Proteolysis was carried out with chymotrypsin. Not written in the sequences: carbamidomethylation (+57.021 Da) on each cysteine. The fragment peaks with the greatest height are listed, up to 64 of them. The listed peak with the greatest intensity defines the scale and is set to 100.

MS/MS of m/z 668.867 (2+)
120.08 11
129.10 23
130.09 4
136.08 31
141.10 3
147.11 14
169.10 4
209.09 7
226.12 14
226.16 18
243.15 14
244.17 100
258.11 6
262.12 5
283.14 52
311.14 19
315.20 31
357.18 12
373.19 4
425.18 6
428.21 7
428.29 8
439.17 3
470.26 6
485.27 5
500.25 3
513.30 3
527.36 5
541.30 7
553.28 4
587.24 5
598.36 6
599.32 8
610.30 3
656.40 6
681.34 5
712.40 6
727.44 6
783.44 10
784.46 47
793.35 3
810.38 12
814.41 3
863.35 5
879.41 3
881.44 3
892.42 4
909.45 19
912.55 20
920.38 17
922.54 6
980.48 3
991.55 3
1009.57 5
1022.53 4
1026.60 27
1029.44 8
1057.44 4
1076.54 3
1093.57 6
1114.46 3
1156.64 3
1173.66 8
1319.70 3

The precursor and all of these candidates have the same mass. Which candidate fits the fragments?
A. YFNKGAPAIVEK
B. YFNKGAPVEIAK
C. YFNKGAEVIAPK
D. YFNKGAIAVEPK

Answer: C
Matched b and y ions: 12 for A, 12 for B, 20 for C and 14 for D.

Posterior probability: 0.99
Matched peaks: 244.17 -> y2, 283.14 -> a2, 784.46 -> y8, 136.08 -> imm(Y), 315.20 -> y3, 1026.60 -> y10, 129.10 -> y1-H2O, 912.55 -> y9, 909.45 -> b8, 311.14 -> b2, 226.16 -> y2-H2O, 147.11 -> y1, 243.15 -> internal NK, 810.38 -> b7, 357.18 -> internal GAEV, 120.08 -> imm(F), 1173.66 -> y11, 428.29 -> y4, 425.18 -> b3, 258.11 -> internal GAE, 1093.57 -> b10, 656.40 -> y6, 727.44 -> y7, 1009.57 -> y10-NH3, 527.36 -> y5, 262.12 -> internal FN, 681.34 -> b6, 169.10 -> internal AP, 1022.53 -> b9, 130.09 -> y1-NH3, 553.28 -> b4, 892.42 -> b8-NH3, 610.30 -> b5, 793.35 -> b7-NH3, 1076.54 -> b10-NH3, 141.10 -> internal AP-CO, 1156.64 -> y11-NH3